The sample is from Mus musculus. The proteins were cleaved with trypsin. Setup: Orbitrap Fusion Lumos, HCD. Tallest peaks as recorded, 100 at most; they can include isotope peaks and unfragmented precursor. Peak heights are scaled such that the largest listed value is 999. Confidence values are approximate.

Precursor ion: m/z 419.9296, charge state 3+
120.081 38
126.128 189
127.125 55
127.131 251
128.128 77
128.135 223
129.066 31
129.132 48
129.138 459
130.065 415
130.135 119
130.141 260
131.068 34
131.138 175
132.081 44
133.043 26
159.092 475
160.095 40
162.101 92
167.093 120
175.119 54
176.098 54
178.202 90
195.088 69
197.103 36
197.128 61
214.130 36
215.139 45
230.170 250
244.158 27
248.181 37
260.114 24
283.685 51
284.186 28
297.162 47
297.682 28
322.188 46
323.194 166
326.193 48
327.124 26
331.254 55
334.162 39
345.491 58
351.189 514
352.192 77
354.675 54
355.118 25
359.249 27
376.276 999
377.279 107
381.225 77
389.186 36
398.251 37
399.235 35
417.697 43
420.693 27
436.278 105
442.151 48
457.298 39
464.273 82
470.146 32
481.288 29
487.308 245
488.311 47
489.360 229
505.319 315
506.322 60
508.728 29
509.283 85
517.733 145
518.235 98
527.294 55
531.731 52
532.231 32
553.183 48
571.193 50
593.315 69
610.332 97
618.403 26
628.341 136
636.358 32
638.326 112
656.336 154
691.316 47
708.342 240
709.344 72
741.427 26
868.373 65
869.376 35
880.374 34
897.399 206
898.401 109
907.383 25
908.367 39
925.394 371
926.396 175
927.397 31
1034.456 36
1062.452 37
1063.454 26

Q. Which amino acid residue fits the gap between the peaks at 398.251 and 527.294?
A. The observed gap, 129.043, agrees with the residue mass of glutamate (E), 129.043.

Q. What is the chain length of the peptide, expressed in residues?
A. The peptide is 8 residues long.

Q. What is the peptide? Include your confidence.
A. QRLEIELK(tmt) (0.99)

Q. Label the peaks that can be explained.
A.
mz,ion
126.13,reporter
127.13,reporter
127.13,reporter
128.13,reporter
128.14,reporter
129.13,reporter
129.14,reporter
130.14,reporter
130.14,reporter
131.14,reporter
230.17,tag ion
359.25,y1-NH3
376.28,y1
377.28,y1 iso1
381.23,b3-NH3
398.25,b3
399.24,internal RLE
487.31,y6²⁺
489.36,y2
509.28,b4-H2O
527.29,b4
618.40,y3

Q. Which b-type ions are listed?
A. b3 and b4.

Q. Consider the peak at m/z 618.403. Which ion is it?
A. Peak m/z 618.403 -> y3: the last 3 residues (ELK), charge 1+.

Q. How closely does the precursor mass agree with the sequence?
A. Against the calculated m/z of 419.9291, the error is +1.1 ppm.